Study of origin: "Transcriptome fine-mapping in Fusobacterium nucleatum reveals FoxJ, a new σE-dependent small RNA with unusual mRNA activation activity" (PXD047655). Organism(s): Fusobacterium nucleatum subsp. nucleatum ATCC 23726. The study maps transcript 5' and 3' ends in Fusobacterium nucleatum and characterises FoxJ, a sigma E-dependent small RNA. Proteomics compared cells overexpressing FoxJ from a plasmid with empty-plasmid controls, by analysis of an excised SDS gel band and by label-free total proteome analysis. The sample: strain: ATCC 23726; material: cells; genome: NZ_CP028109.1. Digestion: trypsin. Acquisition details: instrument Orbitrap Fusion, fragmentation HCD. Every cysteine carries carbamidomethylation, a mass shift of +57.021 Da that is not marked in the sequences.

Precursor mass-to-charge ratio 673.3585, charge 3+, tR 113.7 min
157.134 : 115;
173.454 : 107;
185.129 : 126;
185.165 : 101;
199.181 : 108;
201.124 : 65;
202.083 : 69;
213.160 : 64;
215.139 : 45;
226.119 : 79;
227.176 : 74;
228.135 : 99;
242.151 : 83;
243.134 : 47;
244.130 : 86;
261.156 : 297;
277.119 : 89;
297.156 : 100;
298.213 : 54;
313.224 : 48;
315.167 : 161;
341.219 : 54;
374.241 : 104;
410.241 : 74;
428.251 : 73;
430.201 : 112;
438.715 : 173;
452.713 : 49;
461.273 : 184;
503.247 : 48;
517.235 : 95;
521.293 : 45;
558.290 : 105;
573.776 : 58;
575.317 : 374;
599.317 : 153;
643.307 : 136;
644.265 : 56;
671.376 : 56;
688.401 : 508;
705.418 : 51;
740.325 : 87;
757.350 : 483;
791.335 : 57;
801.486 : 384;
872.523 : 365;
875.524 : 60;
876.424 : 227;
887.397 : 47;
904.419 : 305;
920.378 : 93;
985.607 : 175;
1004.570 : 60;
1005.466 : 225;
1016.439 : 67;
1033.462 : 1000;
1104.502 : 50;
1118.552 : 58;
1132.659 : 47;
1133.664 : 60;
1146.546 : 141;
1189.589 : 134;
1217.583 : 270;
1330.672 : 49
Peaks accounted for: 261.16 (y2+), 374.24 (y3+), 461.27 (y4+), 575.32 (y5+), 688.40 (y6+), 801.49 (y7+), 872.52 (y8+), 985.61 (y9+), 643.31 (b5+), 757.35 (b6+), 904.42 (b7+), 452.71 (b7++), 1033.46 (b8+), 517.24 (b8++), 1146.55 (b9+), 573.78 (b9++), 1217.58 (b10+), 1330.67 (b11+), 244.13 (y2-NH3+), 558.29 (y5-NH3+), 671.38 (y6-NH3+), 428.25 (y8-NH3++), 740.33 (b6-NH3+), 887.40 (b7-NH3+), 1016.44 (b8-NH3+), 201.12 (a2+), 876.42 (a7+), 1005.47 (a8+), 1118.55 (a9+), 1189.59 (a10+), 157.13 (LA-CO internal), 185.13 (LA internal), 199.18 (LL-CO internal), 202.08 (NS internal), 215.14 (EL-CO internal), 227.18 (LL internal), 228.14 (LN internal), 243.13 (EL internal), 277.12 (FE internal), 297.16 (LNS-H2O internal), 298.21 (LAL internal), 315.17 (LNS internal), 341.22 (LLN internal)
Peptide: IDREENFELALLNSLNK (prob. 0.99)
Formula: C88H144N24O30; Monoisotopic mass: 2017.0480 Da; Matched intensity: 82%; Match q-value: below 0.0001; From protein: ATP synthase, subunit C (ntpC, D5RFM9); Species: Fusobacterium nucleatum; Measured neutral mass: 2017.054 Da